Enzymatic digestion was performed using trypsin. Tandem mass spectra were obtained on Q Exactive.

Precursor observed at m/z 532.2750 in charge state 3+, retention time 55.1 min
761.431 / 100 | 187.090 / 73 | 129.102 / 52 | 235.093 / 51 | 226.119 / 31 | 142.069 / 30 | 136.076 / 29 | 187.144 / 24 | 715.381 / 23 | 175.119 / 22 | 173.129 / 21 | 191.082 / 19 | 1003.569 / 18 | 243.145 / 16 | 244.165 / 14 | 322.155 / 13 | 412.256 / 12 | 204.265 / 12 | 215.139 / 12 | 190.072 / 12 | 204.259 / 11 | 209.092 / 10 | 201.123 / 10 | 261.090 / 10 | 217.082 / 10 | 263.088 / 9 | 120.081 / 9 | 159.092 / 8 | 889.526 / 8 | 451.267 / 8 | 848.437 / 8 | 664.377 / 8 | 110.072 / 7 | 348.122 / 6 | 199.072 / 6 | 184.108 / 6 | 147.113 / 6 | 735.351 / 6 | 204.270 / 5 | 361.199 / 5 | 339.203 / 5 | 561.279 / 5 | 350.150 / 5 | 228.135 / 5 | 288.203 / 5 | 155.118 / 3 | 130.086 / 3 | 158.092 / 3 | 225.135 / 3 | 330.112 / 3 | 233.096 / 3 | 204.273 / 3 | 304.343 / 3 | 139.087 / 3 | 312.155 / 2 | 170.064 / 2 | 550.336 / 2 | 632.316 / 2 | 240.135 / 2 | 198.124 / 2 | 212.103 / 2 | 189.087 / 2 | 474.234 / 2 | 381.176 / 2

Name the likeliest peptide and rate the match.
MMESINKPNVYIR - 99%

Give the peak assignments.
175.119 = y1+, 288.203 = y2+, 451.267 = y3+, 550.336 = y4+, 664.377 = y5+, 761.431 = y6+, 889.526 = y7+, 1003.569 = y8+, 263.088 = b2+, 158.092 = y1-NH3+, 235.093 = a2+, 330.112 = internal MES-H2O, 348.122 = internal MES, 474.234 = internal PNVY, 136.076 = imm Y

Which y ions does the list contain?
y1, y2, y3, y4, y5, y6, y7 and y8.

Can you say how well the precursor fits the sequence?
Since the calculated m/z is 532.2742, the error works out to +1.5 ppm.

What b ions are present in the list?
b2.